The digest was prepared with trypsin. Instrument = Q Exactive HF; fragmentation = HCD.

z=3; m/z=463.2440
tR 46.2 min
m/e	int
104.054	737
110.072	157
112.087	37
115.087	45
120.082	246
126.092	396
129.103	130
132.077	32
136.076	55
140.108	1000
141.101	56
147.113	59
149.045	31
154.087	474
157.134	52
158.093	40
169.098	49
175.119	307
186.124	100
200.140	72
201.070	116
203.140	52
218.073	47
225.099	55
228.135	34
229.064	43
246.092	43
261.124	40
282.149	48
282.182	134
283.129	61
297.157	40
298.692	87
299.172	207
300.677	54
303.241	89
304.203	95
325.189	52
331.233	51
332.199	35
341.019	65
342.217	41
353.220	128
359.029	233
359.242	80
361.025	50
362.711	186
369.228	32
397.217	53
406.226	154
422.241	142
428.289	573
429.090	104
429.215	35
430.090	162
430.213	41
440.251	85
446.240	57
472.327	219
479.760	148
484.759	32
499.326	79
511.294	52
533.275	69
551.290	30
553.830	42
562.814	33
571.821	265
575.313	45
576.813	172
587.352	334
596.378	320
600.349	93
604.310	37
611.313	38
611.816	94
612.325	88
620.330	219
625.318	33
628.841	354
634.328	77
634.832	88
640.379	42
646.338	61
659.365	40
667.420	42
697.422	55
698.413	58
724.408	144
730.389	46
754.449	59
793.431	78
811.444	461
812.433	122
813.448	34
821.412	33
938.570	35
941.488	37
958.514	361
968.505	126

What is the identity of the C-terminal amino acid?
Arginine [R].

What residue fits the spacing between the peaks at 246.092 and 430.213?
Gap of 184.121 observed, consistent with residue mass 184.121 for lysine (K) with propionylation.

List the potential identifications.
1. MNK[+56.0262]FSHDLK[+56.0262]R (strong, 90%)

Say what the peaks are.
104.054 = Imm-M, 110.072 = Imm-H, 112.087 = Imm-R-NH3, 120.082 = Imm-F, 158.093 = y1-NH3, 175.119 = y1, 229.064 = b2-NH3, 246.092 = b2, 342.217 = y2-NH3, 359.242 = y2, 362.711 = y5²⁺, 397.217 = y6-H2O²⁺, 406.226 = y6²⁺, 430.213 = b3, 446.240 = internal NK[+56.0262]F, 472.327 = y3, 479.760 = y7²⁺, 533.275 = internal NK[+56.0262]FS, 562.814 = y8-H2O²⁺, 571.821 = y8²⁺, 587.352 = y4, 620.330 = y9-NH3²⁺, 628.841 = y9²⁺, 724.408 = y5, 793.431 = y6-H2O, 811.444 = y6, 941.488 = y7-NH3, 958.514 = y7